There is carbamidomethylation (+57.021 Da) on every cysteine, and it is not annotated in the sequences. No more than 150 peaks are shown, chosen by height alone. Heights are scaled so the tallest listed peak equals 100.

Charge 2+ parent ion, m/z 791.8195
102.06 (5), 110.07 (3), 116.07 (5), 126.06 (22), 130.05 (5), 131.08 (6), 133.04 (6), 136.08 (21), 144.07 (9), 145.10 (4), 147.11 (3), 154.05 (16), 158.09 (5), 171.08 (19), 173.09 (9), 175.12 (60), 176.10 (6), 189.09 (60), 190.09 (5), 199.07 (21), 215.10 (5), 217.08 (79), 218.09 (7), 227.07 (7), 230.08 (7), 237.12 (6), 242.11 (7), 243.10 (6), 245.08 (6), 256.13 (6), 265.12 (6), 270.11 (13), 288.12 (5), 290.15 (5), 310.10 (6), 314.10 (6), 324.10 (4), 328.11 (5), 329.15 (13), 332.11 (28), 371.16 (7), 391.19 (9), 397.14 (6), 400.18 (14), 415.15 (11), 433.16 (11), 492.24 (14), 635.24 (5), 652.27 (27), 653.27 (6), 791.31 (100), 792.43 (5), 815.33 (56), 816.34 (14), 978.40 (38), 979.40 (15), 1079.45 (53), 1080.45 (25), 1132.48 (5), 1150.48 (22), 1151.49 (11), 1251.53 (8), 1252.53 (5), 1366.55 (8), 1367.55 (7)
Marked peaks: y1-H2O at 102.06, immonium C(cam) at 133.04, immonium Y at 136.08, internal TA-CO at 145.10, internal TA at 173.09, a2 at 189.09, a2 isotope at 190.09, b2-H2O at 199.07, b2 at 217.08, b2 isotope at 218.09, internal ED-H2O at 227.07, internal TY-CO at 237.12, internal ED at 245.08, internal TY at 265.12, internal DTA-H2O at 270.11, internal DTA at 288.12, b3-H2O at 314.10, internal YC at 324.10, b3 at 332.11, y3 at 391.19, b4-H2O at 415.15, b4 at 433.16, y4 at 492.24, y5-NH3 at 635.24, y5 at 652.27, y5 isotope at 653.27, y6 at 815.33, y6 isotope at 816.34, y7 at 978.40, y7 isotope at 979.40, y8 at 1079.45, y8 isotope at 1080.45, y9-H2O at 1132.48, y9 at 1150.48, y9 isotope at 1151.49, y10 at 1251.53, y10 isotope at 1252.53, y11 at 1366.55, y11 isotope at 1367.55
Possible sequences:
- SEDTATYYCTRDT: very high
Calculated monoisotopic mass: 1581.6253 Da
Intensity explained: 65%
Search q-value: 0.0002
Residues the ladder does not order: S1-E2, R11-T13

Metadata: The sample analysed here came from Rattus norvegicus. Protein digestion was performed with trypsin.